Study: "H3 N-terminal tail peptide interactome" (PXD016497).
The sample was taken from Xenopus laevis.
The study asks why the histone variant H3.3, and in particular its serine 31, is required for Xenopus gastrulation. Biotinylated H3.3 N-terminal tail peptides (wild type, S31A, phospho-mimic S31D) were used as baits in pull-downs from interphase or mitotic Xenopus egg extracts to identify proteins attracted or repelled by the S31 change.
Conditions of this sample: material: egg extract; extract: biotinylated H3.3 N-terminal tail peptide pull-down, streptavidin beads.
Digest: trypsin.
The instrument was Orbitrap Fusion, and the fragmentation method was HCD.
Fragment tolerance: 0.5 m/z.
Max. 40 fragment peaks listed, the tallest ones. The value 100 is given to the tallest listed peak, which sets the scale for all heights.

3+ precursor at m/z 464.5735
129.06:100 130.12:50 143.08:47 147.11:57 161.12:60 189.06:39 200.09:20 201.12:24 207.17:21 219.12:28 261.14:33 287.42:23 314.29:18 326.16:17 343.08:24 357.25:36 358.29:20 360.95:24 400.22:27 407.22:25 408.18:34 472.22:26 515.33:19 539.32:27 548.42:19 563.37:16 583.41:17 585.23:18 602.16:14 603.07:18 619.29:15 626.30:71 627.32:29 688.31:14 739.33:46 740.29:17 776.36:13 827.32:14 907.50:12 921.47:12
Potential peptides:
1. WREFSTNNPLK, very high, 99%
Formula: C63H94N18O18; Theoretical neutral mass: 1390.6993 Da; Precursor error: -0.5 ppm; Matched intensity: 28%; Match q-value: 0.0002; Measured neutral mass: 1390.699 Da; Stretches of unproven order: W1-R2, S5-T6, P9-L10
Peaks accounted for:
129.06 100 y1-18
130.12 50 n/a
143.08 47 n/a
147.11 57 y1
161.12 60 n/a
189.06 39 n/a
200.09 20 n/a
201.12 24 n/a
207.17 21 n/a
219.12 28 n/a
261.14 33 n/a
287.42 23 n/a
314.29 18 n/a
326.16 17 b2-17
343.08 24 b2
357.25 36 y3
358.29 20 n/a
360.95 24 n/a
400.22 27 n/a
407.22 25 n/a
408.18 34 n/a
472.22 26 b3
515.33 19 n/a
539.32 27 n/a
548.42 19 n/a
563.37 16 n/a
583.41 17 n/a
585.23 18 y5
602.16 14 n/a
603.07 18 n/a
619.29 15 b4
626.30 71 n/a
627.32 29 n/a
688.31 14 b5-18
739.33 46 n/a
740.29 17 n/a
776.36 13 n/a
827.32 14 n/a
907.50 12 n/a
921.47 12 b7